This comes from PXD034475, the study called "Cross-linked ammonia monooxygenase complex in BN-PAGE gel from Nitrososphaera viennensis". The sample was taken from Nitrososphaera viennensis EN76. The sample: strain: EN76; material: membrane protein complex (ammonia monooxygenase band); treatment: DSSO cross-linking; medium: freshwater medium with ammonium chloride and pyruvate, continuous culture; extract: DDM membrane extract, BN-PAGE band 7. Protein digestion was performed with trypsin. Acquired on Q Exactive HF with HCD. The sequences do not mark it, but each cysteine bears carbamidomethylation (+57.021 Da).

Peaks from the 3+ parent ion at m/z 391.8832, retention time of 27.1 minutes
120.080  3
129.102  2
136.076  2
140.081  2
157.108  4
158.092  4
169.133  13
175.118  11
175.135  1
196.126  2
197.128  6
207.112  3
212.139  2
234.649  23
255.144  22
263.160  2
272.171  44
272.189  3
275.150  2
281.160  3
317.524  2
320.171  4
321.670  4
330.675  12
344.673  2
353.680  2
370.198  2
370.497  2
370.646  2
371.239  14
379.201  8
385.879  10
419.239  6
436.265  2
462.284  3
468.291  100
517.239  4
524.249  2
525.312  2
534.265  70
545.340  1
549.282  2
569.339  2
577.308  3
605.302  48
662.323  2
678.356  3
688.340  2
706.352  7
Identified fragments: y1 175.118, y2 272.171, y3 371.239, y4 468.291, y4 2+ 234.649, y5 569.339, b2 320.171, b3 419.239, b4 534.265, b5 605.302, b6 706.352, b6 2+ 353.680, y1-H2O 157.108, y1-NH3 158.092, y2-NH3 255.144, b4-NH3 517.239, b6-H2O 688.340, b6-H2O 2+ 344.673, a5 577.308, a6 678.356, precursor-H2O 3+ 385.879, int. PV-CO 169.133, int. PV 197.128, imm. Y 136.076
Possible peptides: {"RYVDATPVPR": "almost certain"}
PTMs: none | Monoisotopic mass: 1172.6302 Da | Share of listed intensity explained: 85% | Cleavages seen: 8 of 9 | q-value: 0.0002 | From protein: Putative anaerobic ribonucleoside-triphosphate reductase (NVIE_020280, A0A060HM85) | Location: 390-399 | Species: Nitrososphaera viennensis